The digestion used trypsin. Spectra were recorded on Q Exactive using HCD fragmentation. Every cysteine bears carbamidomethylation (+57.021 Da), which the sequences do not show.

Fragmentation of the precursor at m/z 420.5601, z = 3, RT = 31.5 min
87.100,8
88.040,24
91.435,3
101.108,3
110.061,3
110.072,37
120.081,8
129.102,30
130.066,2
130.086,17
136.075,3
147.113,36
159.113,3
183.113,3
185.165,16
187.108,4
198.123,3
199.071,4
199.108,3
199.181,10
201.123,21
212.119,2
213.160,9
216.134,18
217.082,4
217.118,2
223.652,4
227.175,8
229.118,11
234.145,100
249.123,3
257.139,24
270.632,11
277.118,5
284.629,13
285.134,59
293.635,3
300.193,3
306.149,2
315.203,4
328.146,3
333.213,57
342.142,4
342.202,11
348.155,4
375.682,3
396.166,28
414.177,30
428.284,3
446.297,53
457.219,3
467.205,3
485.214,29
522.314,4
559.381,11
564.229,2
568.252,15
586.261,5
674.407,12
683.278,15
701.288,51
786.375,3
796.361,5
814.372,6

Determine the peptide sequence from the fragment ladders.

From precursor m/z 420.5601 and charge 3+, the neutral mass comes to 1258.658 Da.

With water plus a proton (19.018) as the starting point, the y ladder from the C-terminus reads:
y1 147.113: +128.095 = K
y2 234.145: +87.032 = S
y3 333.213: +99.068 = V
y4 446.297: +113.084 = L/I
y5 559.381: +113.084 = L/I
y6 674.407: +115.026 = D
From the last y ion up to MH+: 585.26 = a gap (residues unknown)

Starting from a proton (1.007), the b series reads from the N-terminus:
b2 285.134: +284.127 = a gap that may be F + H (this step gives no order)
b3 414.177: +129.043 = E
b4 485.214: +71.037 = A
b5 586.261: +101.047 = T
b6 701.288: +115.027 = D
b7 814.372: +113.084 = L/I

That gives [284.127 Da]EATDLLVSK; these steps do not settle the rest. L stands for leucine or isoleucine, which have the same mass.

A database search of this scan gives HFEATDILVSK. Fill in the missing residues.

284.127: HF, 284.127 by calculation
Total: 1258.656 Da calculated, 1258.658 Da from the precursor.

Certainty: very strong, 99%
Peak identities: 147.11: y(1) +K | 234.15: y(2) +S | 333.21: y(3) +V | 446.30: y(4) +L | 223.65: y(4)^2 | 559.38: y(5) +I | 674.41: y(6) +D | 285.13: b(2) +HF | 414.18: b(3) +E | 485.21: b(4) +A | 586.26: b(5) +T | 293.64: b(5)^2 | 701.29: b(6) +D | 814.37: b(7) +I | 129.10: y(1)-H2O | 130.09: y(1)-NH3 | 216.13: y(2)-H2O | 217.12: y(2)-NH3 | 315.20: y(3)-H2O | 428.28: y(4)-H2O | 396.17: b(3)-H2O | 467.21: b(4)-H2O | 568.25: b(5)-H2O | 284.63: b(5)-H2O^2 | 683.28: b(6)-H2O | 342.14: b(6)-H2O^2 | 796.36: b(7)-H2O | 257.14: a(2) | 457.22: a(4) | 786.38: a(7) | 159.11: internal VS-CO | 185.17: internal LV-CO | 187.11: internal VS | 199.07: internal TD-H2O | 199.18: internal IL-CO | 201.12: internal DI-CO | 213.16: internal LV | 217.08: internal TD | 227.18: internal IL | 229.12: internal DI | 249.12: internal FE-CO | 277.12: internal FE | 300.19: internal LVS | 342.20: internal DIL | 348.16: internal FEA | 88.04: Imm-D | 101.11: Imm-K | 110.07: Imm-H | 120.08: Imm-F